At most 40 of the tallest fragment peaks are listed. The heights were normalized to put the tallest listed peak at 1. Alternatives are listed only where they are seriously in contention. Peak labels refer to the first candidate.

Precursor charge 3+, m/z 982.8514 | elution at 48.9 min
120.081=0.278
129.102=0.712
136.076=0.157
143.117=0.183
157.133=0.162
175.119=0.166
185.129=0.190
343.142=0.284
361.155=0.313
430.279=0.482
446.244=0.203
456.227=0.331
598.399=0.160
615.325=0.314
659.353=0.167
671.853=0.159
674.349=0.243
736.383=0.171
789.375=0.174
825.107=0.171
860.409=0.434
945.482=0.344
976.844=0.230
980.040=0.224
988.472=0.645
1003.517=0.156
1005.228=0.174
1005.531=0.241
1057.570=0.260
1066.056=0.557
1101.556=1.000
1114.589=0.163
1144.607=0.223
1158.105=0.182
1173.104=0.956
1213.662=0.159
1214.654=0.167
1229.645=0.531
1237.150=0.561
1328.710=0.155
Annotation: [(175.119, "y1 +R"), (430.279, "y4 +GVV"), (674.349, "y6 +ED"), (789.375, "y7 +D"), (860.409, "y8 +A"), (988.472, "y9 +Q"), (1101.556, "y10 +I"), (1229.645, "y11 +K"), (615.325, "y11++"), (1328.710, "y12 +V"), (945.482, "y17++"), (1144.607, "y21++"), (1173.104, "y22++ +G"), (1237.150, "y23++ +K"), (361.155, "b4"), (659.353, "b7 +IKG"), (1057.570, "b11"), (1114.589, "b12 +G"), (1213.662, "b13 +V"), (671.853, "b14++ +E"), (736.383, "b15++ +E"), (980.040, "b19++"), (343.142, "b4-H2O"), (456.227, "b5-H2O"), (143.117, "a2"), (976.844, "precursor-H2O+++"), (120.081, "imm. F")]
Candidates, best first:
* GICSIKGGLLDGVEEFVKIQADEDGVVR - 0.99
Mods: none
Elemental formula: C128H212N34O43S
Calculated monoisotopic mass: 2945.5168 Da
Precursor error: +5.3 ppm
Backbone bonds with an ion: 18 of 27
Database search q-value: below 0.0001
Protein match: Nucleotidyl transferase domain-containing protein (Amuc_0031, B2UL89)
Neutral mass: 2945.532 Da

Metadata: This sample is of Akkermansia muciniphila ATCC BAA-835 origin. Sample details: strain: MucT (ATCC BAA-835); material: cells; medium: basal medium; treatment: vehicle control; time: 21 h. The proteins were cleaved with trypsin. Run on Orbitrap Exploris 480, fragmented with HCD.